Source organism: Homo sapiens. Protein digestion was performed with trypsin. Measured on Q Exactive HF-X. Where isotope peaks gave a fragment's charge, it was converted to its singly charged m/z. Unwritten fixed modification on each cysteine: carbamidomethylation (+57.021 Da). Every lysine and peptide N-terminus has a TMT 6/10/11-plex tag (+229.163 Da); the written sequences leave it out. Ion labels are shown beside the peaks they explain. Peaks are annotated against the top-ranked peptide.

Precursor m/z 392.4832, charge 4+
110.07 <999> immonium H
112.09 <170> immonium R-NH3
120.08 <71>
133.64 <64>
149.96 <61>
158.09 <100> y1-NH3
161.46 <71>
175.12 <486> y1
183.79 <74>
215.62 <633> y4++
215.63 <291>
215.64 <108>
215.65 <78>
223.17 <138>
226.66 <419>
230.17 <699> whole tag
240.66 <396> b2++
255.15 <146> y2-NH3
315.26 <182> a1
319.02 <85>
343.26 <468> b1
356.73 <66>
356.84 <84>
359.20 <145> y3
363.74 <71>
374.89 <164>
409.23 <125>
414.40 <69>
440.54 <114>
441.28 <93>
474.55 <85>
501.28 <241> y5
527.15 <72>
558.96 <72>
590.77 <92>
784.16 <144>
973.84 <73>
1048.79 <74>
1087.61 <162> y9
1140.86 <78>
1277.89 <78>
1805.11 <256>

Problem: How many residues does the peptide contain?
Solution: Residue count: 11.

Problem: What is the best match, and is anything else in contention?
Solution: LHGGKDAASPR
Assignment confidence: 99%